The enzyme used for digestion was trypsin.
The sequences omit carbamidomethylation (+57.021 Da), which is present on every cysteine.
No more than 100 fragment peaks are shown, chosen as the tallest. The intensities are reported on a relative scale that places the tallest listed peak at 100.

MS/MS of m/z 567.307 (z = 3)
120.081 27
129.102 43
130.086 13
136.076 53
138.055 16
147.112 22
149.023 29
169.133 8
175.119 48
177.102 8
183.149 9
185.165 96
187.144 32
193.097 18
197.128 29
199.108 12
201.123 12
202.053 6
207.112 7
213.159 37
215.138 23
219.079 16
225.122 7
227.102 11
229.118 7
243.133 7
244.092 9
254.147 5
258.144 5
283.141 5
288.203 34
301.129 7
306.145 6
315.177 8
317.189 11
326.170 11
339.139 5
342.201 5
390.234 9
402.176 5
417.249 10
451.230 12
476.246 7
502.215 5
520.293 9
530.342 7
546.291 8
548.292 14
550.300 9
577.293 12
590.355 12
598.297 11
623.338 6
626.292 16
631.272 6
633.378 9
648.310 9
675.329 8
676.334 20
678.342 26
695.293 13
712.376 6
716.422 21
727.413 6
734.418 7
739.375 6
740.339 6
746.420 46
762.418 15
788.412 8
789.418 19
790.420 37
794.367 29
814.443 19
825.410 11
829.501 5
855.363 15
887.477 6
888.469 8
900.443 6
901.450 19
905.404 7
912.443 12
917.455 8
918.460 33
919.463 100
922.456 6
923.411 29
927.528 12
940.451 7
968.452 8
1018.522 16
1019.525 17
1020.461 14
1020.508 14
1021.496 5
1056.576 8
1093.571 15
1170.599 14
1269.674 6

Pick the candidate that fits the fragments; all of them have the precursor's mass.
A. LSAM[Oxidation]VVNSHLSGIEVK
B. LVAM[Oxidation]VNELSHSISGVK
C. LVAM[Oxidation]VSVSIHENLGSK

Candidate B. Ion matches (b and y): 2 for A, 10 for B and 4 for C.

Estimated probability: 99%
Marked peaks: 147.112 y1 +K, 390.234 y4 +SGV, 590.355 y6 +SI, 727.413 y7 +H, 814.443 y8 +S, 927.528 y9 +L, 1056.576 y10 +E, 1170.599 y11 +N, 1269.674 y12 +V, 213.159 b2 +LV, 129.102 y1-H2O, 130.086 y1-NH3, 577.293 y11-NH3++, 185.165 a2